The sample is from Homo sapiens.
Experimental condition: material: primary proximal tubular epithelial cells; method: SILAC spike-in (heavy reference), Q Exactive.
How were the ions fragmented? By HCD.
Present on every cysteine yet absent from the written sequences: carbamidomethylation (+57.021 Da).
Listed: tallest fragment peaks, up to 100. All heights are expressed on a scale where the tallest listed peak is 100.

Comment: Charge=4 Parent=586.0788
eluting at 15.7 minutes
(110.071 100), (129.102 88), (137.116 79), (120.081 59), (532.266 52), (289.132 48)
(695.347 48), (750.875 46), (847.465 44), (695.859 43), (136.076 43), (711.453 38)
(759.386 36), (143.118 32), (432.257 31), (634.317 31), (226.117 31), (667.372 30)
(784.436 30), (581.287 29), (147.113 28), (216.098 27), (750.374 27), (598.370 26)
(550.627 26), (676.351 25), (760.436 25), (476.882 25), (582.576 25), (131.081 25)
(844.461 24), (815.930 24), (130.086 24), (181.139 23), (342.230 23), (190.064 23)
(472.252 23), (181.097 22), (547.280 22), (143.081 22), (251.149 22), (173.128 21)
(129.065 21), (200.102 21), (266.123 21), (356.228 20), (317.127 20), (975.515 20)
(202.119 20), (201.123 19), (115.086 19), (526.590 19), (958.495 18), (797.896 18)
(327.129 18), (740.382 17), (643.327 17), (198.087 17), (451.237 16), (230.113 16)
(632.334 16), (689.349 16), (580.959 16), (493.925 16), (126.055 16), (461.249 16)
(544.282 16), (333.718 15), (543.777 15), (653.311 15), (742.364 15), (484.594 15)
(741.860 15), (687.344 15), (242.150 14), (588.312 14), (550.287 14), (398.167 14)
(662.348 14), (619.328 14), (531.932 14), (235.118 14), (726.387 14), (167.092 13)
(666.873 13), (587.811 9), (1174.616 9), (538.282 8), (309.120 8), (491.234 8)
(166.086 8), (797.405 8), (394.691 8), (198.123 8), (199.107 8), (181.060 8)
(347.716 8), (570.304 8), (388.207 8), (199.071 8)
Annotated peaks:
147.11: y1 +K
760.44: y7
847.47: y8 +S
975.52: y9 +Q
1174.62: y11 +AQ
587.81: y11++
695.35: y13++ +SQ
759.39: y14++ +Q
815.93: y15++ +L
544.28: y15+++
129.10: b2++ +KK
598.37: b6
711.45: b7 +L
356.23: b7++
130.09: y1-NH3
958.50: y9-NH3
543.78: y10-NH3++
643.33: y12-NH3++
750.37: y14-H2O++
750.88: y14-NH3++
347.72: b7-NH3++
198.09: internal SGA-H2O
216.10: internal SGA
Putative peptide: KKAAAQLLQSQAQQSGAQQTKK
Est. probability: 0.90
Modifications: none | Precursor mass error: -0.5 ppm | Share of listed intensity explained: 27% | Cleavages seen: 10 of 21 | Measured neutral mass: 2340.286 Da | Order taken from the database: A3-Q6, S10-Q11, A12-Q13, G16-K21